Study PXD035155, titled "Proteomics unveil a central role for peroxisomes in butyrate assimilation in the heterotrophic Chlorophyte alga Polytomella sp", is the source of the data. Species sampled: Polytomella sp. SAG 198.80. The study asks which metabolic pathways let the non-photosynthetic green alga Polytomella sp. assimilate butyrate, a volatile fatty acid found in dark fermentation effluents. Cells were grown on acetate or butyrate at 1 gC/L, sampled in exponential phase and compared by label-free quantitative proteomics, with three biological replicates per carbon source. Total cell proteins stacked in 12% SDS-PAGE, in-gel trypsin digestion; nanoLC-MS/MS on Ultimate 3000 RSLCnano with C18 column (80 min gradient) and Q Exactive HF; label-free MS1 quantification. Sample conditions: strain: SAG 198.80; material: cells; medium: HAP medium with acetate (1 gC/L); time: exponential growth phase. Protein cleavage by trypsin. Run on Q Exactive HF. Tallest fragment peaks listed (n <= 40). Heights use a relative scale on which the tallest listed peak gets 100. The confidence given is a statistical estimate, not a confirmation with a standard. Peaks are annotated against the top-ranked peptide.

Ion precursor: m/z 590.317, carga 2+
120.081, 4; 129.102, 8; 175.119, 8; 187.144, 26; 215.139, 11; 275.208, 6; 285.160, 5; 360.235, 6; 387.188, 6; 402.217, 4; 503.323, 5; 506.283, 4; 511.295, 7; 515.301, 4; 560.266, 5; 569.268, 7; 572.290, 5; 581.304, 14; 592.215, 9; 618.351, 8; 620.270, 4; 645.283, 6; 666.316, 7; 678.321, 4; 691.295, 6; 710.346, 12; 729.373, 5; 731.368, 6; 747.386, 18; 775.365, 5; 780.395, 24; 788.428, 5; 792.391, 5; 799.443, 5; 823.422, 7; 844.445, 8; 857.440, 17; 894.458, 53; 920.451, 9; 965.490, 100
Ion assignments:
275.208 y2
503.323 y4
618.351 y5
747.386 y6
894.458 y7
965.490 y8
215.139 b2
129.102 y1-H2O
729.373 y6-H2O
187.144 a2
581.304 parent-H2O++
120.081 Imm-F
Sequence: TLAFEDEVKK (prob. 0.99)
Elemental formula: C53H86N12O18
Matched intensity: 56%
Bond coverage: 6 of 9
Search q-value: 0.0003
Neutral mass: 1178.619 Da